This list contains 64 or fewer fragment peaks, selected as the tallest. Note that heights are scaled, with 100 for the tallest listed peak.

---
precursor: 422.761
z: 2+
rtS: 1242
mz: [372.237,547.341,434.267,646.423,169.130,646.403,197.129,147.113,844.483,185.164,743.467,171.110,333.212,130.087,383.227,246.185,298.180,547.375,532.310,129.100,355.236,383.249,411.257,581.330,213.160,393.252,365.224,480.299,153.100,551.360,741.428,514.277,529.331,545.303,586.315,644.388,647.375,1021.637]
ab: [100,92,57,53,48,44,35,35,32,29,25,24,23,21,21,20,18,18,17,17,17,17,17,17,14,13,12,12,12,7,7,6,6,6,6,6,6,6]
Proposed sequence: TPVLTSVK
Reliability: 99%
Elemental formula: C38H69N9O12; Monoisotopic mass: 843.5066 Da; Matched intensity: 66%; Bond coverage: 7 of 7; From protein: Aspartate aminotransferase (aspC, P00509); Residues: 43-50; Order not fixed by the main ion series: none
Peak labels:
* 147.113 = y1
* 246.185 = y2
* 333.212 = y3
* 434.267 = y4
* 547.341 = y5
* 646.423 = y6
* 743.467 = y7
* 372.237 = y7²⁺
* 298.180 = b3
* 411.257 = b4
* 130.087 = y1-NH3
* 529.331 = y5-H2O
* 393.252 = b4-H2O
* 581.330 = b6-H2O
* 171.110 = a2
* 185.164 = internal VL-CO
* 197.129 = internal PV
* 213.160 = internal VL

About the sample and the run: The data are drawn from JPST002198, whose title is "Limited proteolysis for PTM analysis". A mycobacterial DNA-binding protein with a long lysine-rich intrinsically disordered region was analysed for post-translational modifications by limited trypsin proteolysis. The native mycobacterial protein was compared with a recombinant version expressed in E. coli, which lacked the lysine methylation. Proteins were proteolysed with trypsin. Spectra were acquired on TripleTOF 5600.